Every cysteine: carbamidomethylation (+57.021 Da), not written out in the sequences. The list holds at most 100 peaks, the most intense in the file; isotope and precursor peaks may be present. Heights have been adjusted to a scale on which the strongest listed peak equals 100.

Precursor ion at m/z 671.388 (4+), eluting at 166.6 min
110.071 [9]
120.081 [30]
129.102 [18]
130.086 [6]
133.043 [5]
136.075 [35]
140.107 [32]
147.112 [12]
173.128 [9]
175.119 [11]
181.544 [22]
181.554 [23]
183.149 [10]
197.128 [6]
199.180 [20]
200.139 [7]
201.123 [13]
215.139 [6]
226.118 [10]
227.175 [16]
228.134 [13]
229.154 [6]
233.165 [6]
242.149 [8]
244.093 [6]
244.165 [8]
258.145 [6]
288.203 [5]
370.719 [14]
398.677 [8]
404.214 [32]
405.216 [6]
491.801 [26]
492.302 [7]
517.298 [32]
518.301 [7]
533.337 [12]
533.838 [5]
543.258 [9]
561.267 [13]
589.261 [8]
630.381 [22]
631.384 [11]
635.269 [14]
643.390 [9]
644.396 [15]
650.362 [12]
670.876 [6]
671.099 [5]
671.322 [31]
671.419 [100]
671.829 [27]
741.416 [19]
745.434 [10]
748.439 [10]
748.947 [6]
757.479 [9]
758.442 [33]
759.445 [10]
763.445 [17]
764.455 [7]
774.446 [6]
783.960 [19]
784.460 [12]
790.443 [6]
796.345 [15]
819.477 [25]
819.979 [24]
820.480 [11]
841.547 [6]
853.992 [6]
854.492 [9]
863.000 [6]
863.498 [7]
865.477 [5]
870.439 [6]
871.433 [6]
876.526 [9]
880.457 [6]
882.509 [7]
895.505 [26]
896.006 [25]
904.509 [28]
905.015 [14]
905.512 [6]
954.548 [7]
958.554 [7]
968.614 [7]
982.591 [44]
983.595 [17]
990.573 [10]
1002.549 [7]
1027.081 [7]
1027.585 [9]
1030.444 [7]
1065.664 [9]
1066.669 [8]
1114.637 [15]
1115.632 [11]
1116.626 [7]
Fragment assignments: 147.112: y(1) +K, 404.214: y(4) +GAE, 517.298: y(5) +L, 630.381: y(6) +I, 758.442: y(7) +Q, 958.554: y(9) +TV, 790.443: y(15)^2+, 227.175: b(2) +LI, 650.362: b(7), 763.445: b(8) +L, 876.526: b(9) +L, 990.573: b(10) +N, 748.439: b(14)^2+, 783.960: b(15)^2+ +A, 819.477: b(16)^2+ +A, 863.000: b(17)^2+ +S, 1027.081: b(20)^2+ +TVQ, 129.102: y(1)-H2O, 130.086: y(1)-NH3, 258.145: y(2)-H2O, 741.416: y(7)-NH3, 370.719: y(7)-H2O^2+, 1027.585: y(10)-H2O, 745.434: b(8)-H2O, 853.992: b(17)-H2O^2+, 904.509: b(18)-H2O^2+, 199.180: a(2), 173.128: int SL-CO, 200.139: int LN-CO, 201.123: int SL, 228.134: int LN, 242.149: int QI, 110.071: imm H, 405.216: y(4) iso1, 518.301: y(5) iso1, 631.384: y(6) iso1, 748.947: b(14)^2+ iso1, 759.445: y(7) iso1, 764.455: b(8) iso1, 784.460: b(15)^2+ iso1, 819.979: b(16)^2+ iso1, 820.480: b(16)^2+ iso2, 854.492: b(17)-H2O^2+ iso1, 863.498: b(17)^2+ iso1, 905.015: b(18)-H2O^2+ iso1, 905.512: b(18)-H2O^2+ iso2
Sequences that fit: {"LIAHAGSLLNLAK[+56.0262]HAASTVQILGAEK": "90%"}
Mods: propionylation on K13
Formula: C120H204N34O35
Calculated mass: 2681.5228 Da
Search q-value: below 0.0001
From protein: Nucleolar protein 58 (NOP58, Q9Y2X3)
Residues: 298-323

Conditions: Species listed for the study: Escherichia coli and Homo sapiens. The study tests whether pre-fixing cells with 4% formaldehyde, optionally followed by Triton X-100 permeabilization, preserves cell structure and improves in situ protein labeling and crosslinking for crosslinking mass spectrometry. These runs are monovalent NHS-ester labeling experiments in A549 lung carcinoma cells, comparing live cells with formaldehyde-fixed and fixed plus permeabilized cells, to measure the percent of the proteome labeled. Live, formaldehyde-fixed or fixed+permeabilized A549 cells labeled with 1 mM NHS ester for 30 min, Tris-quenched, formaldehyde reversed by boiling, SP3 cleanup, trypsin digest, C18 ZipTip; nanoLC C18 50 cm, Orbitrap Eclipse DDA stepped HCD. Sample conditions: strain: A549; material: cells; treatment: 4% formaldehyde fixation; dose: 1 mM labeling reagent; time: 30 min labeling; medium: Ham's F-12K with 10% FBS. Protease for the digest: trypsin. Acquired on Orbitrap Eclipse with HCD.